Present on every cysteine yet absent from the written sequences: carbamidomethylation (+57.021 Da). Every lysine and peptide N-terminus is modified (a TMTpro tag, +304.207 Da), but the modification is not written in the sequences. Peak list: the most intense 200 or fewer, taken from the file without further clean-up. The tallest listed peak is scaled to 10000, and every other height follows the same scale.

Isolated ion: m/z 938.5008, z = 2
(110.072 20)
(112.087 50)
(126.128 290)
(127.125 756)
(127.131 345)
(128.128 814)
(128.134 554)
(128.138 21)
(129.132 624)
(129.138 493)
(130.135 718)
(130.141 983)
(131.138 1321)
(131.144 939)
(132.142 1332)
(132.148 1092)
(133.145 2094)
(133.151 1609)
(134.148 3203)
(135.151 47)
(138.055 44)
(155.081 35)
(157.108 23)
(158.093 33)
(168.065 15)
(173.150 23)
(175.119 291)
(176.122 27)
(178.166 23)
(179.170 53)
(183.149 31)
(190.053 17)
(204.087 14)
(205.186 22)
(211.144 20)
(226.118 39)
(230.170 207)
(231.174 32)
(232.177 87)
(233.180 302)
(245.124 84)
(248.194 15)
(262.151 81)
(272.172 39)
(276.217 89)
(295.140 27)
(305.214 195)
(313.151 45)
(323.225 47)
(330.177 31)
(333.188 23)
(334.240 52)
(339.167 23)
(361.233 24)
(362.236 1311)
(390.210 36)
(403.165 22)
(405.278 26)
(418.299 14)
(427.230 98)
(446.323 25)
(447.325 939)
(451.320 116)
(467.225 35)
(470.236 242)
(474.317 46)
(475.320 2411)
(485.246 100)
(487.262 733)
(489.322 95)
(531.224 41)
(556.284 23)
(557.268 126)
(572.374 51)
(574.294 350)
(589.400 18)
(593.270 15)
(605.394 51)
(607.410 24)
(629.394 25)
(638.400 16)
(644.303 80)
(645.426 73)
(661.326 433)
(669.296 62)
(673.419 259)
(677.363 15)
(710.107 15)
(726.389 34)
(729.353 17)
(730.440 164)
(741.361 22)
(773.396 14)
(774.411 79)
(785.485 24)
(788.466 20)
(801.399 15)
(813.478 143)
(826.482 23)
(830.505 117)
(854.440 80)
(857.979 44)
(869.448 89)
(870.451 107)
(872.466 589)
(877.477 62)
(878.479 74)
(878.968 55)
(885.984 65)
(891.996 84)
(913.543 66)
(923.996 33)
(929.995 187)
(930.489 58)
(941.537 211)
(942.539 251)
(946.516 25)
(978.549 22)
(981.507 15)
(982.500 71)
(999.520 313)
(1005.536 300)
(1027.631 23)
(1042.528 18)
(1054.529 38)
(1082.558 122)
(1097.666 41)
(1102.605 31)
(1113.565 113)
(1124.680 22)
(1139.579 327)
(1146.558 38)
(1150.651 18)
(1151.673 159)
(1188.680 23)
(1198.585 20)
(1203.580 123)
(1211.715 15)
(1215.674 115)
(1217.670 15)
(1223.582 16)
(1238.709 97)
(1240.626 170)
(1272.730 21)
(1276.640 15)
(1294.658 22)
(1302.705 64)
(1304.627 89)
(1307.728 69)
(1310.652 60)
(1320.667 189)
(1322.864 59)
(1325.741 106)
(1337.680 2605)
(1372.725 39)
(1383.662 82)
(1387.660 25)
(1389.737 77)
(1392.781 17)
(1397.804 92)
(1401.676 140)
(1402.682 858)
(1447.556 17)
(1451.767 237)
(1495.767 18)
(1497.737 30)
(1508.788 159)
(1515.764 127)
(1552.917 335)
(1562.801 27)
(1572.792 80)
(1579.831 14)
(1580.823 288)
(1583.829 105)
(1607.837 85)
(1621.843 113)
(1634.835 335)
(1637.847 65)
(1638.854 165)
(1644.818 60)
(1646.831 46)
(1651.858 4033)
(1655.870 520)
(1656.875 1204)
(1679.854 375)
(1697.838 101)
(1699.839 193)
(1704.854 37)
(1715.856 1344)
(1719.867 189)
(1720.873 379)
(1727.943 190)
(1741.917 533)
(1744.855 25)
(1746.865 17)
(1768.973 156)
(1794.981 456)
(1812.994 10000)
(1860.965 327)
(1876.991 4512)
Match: GLPTGM(+15.99)QPISSPGASR
Probability correct: 99%
Chemical formula: C73[13C]7H135N21[15N]2O26S
Calculated mass: 1874.9845 Da
Precursor error: +1.4 ppm
Matched intensity: 49%
Backbone bonds with an ion: 15 of 15
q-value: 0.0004
Species: Python bivittatus
Observed mass: 1874.987 Da
Order not fixed by the main ion series: none
Peaks accounted for:
m/z 134.148: reporter ion
m/z 1337.680: y14-CH4SO
m/z 475.320: b2
m/z 133.145: reporter ion
m/z 133.151: reporter ion
m/z 132.142: reporter ion
m/z 131.138: reporter ion
m/z 362.236: b1
m/z 132.148: reporter ion
m/z 130.141: reporter ion
m/z 131.144: reporter ion
m/z 447.325: a2
m/z 128.128: reporter ion
m/z 127.125: reporter ion
m/z 487.262: y5
m/z 130.135: reporter ion
m/z 129.132: reporter ion
m/z 128.134: reporter ion
m/z 129.138: reporter ion
m/z 661.326: y7
m/z 574.294: y6
m/z 127.131: reporter ion
m/z 1139.579: y12-CH4SO
m/z 999.520: y10
m/z 1005.536: b7
m/z 175.119: y1
m/z 126.128: reporter ion
m/z 673.419: b4
m/z 942.539: b7-CH4SO iso1
m/z 470.236: y5-NH3
m/z 941.537: b7-CH4SO
m/z 305.214: tag ion
m/z 1240.626: y13-CH4SO
m/z 730.440: b5
m/z 1151.673: b9-CH4SO
m/z 813.478: b6-CH4SO
m/z 1401.676: y14
m/z 557.268: y6-NH3
m/z 1203.580: y12
m/z 1082.558: y11-CH4SO
m/z 1215.674: b9
m/z 1325.741: b11-CH4SO
m/z 427.230: y9-H2O^2
m/z 1238.709: b10-CH4SO
m/z 1304.627: y13
m/z 245.124: y2-NH3
m/z 1383.662: y14-H2O
m/z 262.151: y2
m/z 854.440: y9-NH3
m/z 644.303: y7-NH3
m/z 774.411: y8
m/z 1389.737: b11
m/z 645.426: a4
m/z 982.500: y10-NH3
m/z 1302.705: b10
m/z 877.477: b6
m/z 334.240: a1
m/z 572.374: b3
m/z 112.087: imm R-NH3
m/z 135.151: reporter ion
m/z 313.151: int. SPGA
m/z 531.224: int. PTGM(+15.99)Q
m/z 226.118: int. PGA
m/z 1146.558: y11
m/z 390.210: y4
m/z 158.093: y1-NH3
m/z 1497.737: y15-NH3
m/z 176.122: y1 iso1
m/z 157.108: y1-H2O
m/z 333.188: y3
m/z 556.284: y6-H2O
m/z 403.165: int. PTGM(+15.99)
m/z 128.138: reporter ion
m/z 981.507: y10-H2O

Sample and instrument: The origin of the sample is Python bivittatus. The sample: material: heart ventricle tissue; mixed: pooled feeding timepoints (TMT multiplex). Protease: trypsin. The instrument was Q Exactive HF-X. Fragments with a clear isotope pattern were recalculated as singly charged ions.